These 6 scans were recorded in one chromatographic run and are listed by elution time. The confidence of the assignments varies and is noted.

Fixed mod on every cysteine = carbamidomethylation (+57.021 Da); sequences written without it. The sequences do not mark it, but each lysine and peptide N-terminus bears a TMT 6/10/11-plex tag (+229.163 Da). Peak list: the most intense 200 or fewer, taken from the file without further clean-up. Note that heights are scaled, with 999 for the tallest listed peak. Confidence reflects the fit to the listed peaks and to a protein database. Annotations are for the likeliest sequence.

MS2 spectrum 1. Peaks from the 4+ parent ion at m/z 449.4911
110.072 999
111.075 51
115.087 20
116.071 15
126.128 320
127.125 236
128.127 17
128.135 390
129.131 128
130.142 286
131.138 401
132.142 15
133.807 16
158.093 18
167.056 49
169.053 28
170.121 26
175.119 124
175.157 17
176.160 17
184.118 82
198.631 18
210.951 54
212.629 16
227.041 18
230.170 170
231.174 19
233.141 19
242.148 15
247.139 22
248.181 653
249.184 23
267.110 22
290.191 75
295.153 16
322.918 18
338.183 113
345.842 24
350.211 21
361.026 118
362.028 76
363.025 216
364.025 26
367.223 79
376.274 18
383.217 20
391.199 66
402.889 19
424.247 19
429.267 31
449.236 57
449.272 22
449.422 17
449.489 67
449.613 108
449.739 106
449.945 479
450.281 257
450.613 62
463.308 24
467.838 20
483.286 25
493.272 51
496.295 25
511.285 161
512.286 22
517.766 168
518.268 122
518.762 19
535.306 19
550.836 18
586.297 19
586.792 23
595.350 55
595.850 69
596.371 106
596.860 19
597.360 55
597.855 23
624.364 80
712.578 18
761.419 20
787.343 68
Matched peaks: none made
Possible identities: unknown

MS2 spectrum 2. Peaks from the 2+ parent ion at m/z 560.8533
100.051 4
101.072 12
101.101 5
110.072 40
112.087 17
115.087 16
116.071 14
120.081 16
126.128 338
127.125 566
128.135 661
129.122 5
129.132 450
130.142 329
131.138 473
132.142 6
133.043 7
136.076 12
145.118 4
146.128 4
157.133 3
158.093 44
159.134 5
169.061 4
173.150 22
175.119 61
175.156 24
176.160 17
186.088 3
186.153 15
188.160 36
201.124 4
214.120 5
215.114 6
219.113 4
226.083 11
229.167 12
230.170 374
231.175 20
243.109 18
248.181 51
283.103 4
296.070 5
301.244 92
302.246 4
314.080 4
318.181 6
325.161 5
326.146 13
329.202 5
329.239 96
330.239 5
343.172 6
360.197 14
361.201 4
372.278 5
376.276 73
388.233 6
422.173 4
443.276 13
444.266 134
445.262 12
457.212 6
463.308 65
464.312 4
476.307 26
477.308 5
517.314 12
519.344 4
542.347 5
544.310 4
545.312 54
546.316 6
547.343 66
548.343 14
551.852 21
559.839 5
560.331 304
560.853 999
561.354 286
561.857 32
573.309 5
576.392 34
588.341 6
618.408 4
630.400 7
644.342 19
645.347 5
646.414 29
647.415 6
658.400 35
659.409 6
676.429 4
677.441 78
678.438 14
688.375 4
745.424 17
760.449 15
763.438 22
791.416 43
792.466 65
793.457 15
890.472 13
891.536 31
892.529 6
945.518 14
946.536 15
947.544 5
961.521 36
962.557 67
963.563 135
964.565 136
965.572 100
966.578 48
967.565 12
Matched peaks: none made
Possible identities: unassigned
Seems to contain ions of: VFAVNQGR [z=2] - y1 175.119, y3 360.197, b2 476.307, b3 547.343, y5 573.309, b4 646.414, y7 791.416

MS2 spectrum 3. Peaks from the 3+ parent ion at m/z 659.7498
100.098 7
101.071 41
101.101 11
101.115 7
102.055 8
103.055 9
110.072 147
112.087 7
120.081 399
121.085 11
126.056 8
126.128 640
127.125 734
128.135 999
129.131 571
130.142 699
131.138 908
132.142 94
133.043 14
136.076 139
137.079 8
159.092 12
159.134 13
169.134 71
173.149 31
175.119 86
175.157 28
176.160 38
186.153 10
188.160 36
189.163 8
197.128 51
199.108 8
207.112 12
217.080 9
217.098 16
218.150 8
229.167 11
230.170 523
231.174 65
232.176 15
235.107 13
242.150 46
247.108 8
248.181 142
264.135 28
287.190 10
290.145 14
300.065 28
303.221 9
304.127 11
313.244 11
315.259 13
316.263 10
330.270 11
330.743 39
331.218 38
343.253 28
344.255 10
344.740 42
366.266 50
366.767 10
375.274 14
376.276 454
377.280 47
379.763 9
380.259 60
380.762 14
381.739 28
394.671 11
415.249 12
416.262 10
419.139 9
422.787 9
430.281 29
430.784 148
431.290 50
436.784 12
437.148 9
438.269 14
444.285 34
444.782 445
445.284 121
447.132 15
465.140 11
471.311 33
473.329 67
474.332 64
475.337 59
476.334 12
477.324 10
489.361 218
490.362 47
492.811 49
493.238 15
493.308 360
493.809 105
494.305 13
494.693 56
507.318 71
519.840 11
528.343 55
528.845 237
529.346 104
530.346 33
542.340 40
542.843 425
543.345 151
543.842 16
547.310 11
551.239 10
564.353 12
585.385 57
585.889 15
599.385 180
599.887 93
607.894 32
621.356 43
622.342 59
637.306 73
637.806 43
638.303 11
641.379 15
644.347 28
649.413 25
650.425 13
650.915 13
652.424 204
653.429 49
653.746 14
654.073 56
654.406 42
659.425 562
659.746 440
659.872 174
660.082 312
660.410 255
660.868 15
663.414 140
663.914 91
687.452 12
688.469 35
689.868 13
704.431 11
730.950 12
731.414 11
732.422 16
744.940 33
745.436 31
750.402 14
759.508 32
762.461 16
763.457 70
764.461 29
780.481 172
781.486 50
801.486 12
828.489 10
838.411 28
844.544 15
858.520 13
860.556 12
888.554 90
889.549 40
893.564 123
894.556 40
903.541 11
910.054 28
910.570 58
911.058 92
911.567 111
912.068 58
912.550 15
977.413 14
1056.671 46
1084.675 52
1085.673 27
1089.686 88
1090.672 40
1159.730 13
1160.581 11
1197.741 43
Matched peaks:
- immonium Q, 101.071
- immonium E, 102.055
- reporter ion, 126.128
- reporter ion, 127.125
- reporter ion, 128.135
- reporter ion, 129.131
- reporter ion, 130.142
- reporter ion, 131.138
- reporter ion 13C, 132.142
- immonium Y, 136.076
- immonium Y 13C, 137.079
- internal PV-CO, 169.134
- internal PV, 197.128
- cleaved tag, 230.170
- cleaved tag 13C, 231.174
- cleaved tag 13C2, 232.176
- internal IQ, 242.150
- a1, 303.221
- b1, 331.218
- b2^2, 344.740
- y1, 376.276
- y1 13C, 377.280
- b3^2, 380.259
- b3^2 13C, 380.762
- internal PVIQ, 438.269
- b4^2, 444.782
- b4^2 13C, 445.284
- y2, 489.361
- y2 13C, 490.362
- b5^2, 493.308
- b5^2 13C, 493.809
- b6^2, 542.843
- b6^2 13C, 543.345
- b6^2 13C2, 543.842
- b7^2, 599.385
- b7^2 13C, 599.887
- y3, 652.424
- y3 13C, 653.429
- prec-H2O^3, 653.746
- prec-NH3^3, 654.073
- prec-NH3^3 13C, 654.406
- prec^3, 659.746
- prec^3 13C, 660.082
- b8^2, 663.414
- b8^2 13C, 663.914
- b2, 688.469
- b9^2, 744.940
- b9^2 13C, 745.436
- b3, 759.508
- y4-NH3, 763.457
- y4-NH3 13C, 764.461
- y4, 780.481
- y4 13C, 781.486
- b10^2, 801.486
- a4, 860.556
- b4, 888.554
- y5, 893.564
- b6, 1084.675
- b6 13C, 1085.673
- y7, 1089.686
Possible identities:
1) TKAEPVIQYLK | 99%
Error: -0.2 ppm | Protein: Albumin domain-containing protein (AFM, A0ABI7XFI2)

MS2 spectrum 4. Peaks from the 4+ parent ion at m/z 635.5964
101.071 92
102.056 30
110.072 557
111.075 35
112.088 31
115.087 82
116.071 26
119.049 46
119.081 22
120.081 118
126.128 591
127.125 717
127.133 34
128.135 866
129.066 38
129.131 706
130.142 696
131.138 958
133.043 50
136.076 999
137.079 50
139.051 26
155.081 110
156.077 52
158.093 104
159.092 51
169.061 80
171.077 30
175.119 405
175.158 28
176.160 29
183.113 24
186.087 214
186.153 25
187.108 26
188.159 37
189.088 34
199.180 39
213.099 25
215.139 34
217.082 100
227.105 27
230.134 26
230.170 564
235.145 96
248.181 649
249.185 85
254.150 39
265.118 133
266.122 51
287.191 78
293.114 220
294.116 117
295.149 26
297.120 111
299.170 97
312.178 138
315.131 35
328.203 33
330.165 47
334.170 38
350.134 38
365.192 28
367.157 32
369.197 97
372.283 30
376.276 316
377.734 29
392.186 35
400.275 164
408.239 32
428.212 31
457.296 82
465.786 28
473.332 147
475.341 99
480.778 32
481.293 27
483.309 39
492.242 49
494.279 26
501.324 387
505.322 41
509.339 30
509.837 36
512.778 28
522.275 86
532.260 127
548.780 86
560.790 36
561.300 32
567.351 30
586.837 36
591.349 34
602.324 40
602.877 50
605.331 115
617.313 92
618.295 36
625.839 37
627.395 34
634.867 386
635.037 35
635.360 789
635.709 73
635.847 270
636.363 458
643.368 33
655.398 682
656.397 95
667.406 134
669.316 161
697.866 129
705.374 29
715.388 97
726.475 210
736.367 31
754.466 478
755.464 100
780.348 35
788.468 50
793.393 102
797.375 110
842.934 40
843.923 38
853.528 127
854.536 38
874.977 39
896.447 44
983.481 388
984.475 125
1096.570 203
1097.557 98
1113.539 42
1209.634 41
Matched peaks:
- immonium Q, 101.071
- immonium E, 102.056
- immonium H, 110.072
- immonium H 13C, 111.075
- immonium R-NH3, 112.088
- reporter ion, 126.128
- reporter ion, 127.125
- reporter ion, 127.133
- reporter ion, 128.135
- reporter ion, 129.131
- reporter ion, 130.142
- reporter ion, 131.138
- immonium Y, 136.076
- immonium Y 13C, 137.079
- internal PG, 155.081
- y1-NH3, 158.093
- y1, 175.119
- internal GQ, 186.087
- internal SV, 187.108
- internal LT, 215.139
- cleaved tag, 230.170
- internal PGV, 254.150
- internal YE-CO, 265.118
- internal YE-CO 13C, 266.122
- b1, 287.191
- internal YE, 293.114
- y2-NH3, 295.149
- internal EGQ-H2O, 297.120
- internal GQL, 299.170
- y2, 312.178
- internal EGQ, 315.131
- internal YEG, 350.134
- internal VQH, 365.192
- y3, 369.197
- a2, 372.283
- b2, 400.275
- internal EGQL, 428.212
- a3, 473.332
- b3-H2O, 483.309
- y8^2, 492.242
- b3, 501.324
- y4, 532.260
- y9^2, 548.780
- y10^2, 605.331
- b5, 655.398
- b5 13C, 656.397
- y5, 669.316
- y12^2, 697.866
- a6, 726.475
- b6, 754.466
- b6 13C, 755.464
- y6-NH3, 780.348
- y6, 797.375
- y14^2, 843.923
- b7, 853.528
- b7 13C, 854.536
- y7, 896.447
- y8, 983.481
- y9, 1096.570
- y10, 1209.634
Possible identities:
1) GLTPGVVYEGQLISVQHYGHR | 99%
Error: +0.7 ppm | Protein: Fibronectin (FN1, A0ABI7ZUC0)

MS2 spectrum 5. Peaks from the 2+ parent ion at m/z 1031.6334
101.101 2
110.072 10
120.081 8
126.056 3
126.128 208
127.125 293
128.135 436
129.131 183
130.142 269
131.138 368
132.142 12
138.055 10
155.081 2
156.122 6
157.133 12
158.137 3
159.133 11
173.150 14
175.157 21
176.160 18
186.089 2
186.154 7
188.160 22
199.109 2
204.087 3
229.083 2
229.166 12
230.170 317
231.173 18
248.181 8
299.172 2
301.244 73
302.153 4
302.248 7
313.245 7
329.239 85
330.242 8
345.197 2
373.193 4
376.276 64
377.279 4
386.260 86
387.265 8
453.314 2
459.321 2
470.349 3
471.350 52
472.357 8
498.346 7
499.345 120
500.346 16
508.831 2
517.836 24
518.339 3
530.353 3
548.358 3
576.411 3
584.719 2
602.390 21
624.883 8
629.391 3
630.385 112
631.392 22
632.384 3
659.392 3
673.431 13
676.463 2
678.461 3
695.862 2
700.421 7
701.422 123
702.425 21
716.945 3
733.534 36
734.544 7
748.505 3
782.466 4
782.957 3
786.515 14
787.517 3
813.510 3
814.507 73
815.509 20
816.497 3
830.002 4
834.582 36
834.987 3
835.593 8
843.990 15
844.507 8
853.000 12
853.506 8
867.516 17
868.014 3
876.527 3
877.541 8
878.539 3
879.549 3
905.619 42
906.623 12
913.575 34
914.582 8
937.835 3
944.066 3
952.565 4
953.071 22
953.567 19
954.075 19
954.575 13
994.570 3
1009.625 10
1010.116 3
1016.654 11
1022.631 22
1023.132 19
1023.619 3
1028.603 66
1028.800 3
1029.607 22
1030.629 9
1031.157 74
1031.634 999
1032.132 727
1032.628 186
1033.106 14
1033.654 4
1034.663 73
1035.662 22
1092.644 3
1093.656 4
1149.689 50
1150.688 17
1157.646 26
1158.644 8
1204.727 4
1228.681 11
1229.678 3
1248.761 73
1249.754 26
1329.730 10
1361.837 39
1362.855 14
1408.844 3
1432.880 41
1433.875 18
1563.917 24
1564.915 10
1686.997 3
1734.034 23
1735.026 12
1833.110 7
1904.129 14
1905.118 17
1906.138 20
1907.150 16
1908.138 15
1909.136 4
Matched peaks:
- reporter ion, 126.128
- reporter ion, 127.125
- reporter ion, 128.135
- reporter ion, 129.131
- reporter ion, 130.142
- reporter ion, 131.138
- reporter ion 13C, 132.142
- cleaved tag, 230.170
- cleaved tag 13C, 231.173
- a1, 301.244
- internal GLM, 302.153
- a1 13C, 302.248
- b1, 329.239
- b1 13C, 330.242
- internal GLMA, 373.193
- y1, 376.276
- y1 13C, 377.279
- b2, 386.260
- b2 13C, 387.265
- a3, 471.350
- a3 13C, 472.357
- b3, 499.345
- b3 13C, 500.346
- internal ATK, 530.353
- a4, 602.390
- y7^2, 624.883
- b4, 630.385
- b4 13C, 631.392
- internal EATK, 659.392
- a5, 673.431
- b5, 701.422
- b5 13C, 702.425
- y9^2, 716.945
- y2, 733.534
- y2 13C, 734.544
- y10^2, 782.466
- a6, 786.515
- a6 13C, 787.517
- b6, 814.507
- b6 13C, 815.509
- y11-H2O^2, 830.002
- y3, 834.582
- b12-H2O^2, 834.987
- y3 13C, 835.593
- b12^2, 843.990
- y12^2, 867.516
- y12^2 13C, 868.014
- y4, 905.619
- y4 13C, 906.623
- b7, 913.575
- b7 13C, 914.582
- y5-H2O, 1016.654
- prec-H2O^2, 1022.631
- prec-H2O^2 13C, 1023.132
- b8, 1028.603
- b8 13C, 1029.607
- prec^2, 1031.634
- prec^2 13C, 1032.132
- prec^2 13C2, 1032.628
- y5, 1034.663
- y5 13C, 1035.662
- y6, 1149.689
- y6 13C, 1150.688
- b9, 1157.646
- b9 13C, 1158.644
- b10, 1228.681
- b10 13C, 1229.678
- y7, 1248.761
- y7 13C, 1249.754
- b11, 1329.730
- y8, 1361.837
- y9, 1432.880
- y9 13C, 1433.875
- y10, 1563.917
- y10 13C, 1564.915
- b12, 1686.997
- y12, 1734.034
- y12 13C, 1735.026
Possible identities:
1) VGLMAIVDEATKK | 99%
Error: +2.2 ppm | Protein: Apolipoprotein A-I (APOA1, A0ABI7YH13)

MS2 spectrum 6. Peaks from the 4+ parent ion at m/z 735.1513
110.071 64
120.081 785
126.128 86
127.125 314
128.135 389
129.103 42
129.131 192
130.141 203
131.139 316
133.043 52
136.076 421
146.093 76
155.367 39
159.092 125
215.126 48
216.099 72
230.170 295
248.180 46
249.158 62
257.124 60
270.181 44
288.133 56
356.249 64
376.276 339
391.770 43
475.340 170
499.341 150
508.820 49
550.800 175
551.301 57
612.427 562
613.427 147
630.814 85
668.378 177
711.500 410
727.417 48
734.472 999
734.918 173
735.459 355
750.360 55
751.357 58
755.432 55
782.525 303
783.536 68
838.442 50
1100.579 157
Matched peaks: none made
Possible identities: unassigned

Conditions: Derived from Felis catus. Sample details: material: serum. The sample was digested using trypsin. Data were collected on Q Exactive.